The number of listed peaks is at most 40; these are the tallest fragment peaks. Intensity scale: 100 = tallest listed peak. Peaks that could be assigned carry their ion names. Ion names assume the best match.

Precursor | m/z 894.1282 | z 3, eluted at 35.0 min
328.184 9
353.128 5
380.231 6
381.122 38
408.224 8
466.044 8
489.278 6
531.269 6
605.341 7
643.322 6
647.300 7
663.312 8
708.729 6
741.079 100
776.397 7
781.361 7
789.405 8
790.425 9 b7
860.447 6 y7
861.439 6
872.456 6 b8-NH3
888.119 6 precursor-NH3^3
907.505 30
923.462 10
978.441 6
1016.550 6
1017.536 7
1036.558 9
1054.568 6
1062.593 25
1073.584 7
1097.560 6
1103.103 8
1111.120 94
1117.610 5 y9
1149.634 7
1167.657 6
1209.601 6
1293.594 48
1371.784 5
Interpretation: LTTQMKSVGEVM[Oxidation]AIGRTQQESLQK as its M+1 isotope
Chance of being right: 0.25
Could also be: LTTQ[Deamidated]MKSVGEVM[Oxidation]AIGRTQQESLQK - 0.10; anything else - 0.65
A deamidated peptide is hard to tell from a heavier isotope of the unmodified one.

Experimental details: Digestion enzyme: trypsin. These are HCD spectra acquired on Orbitrap Exploris 480.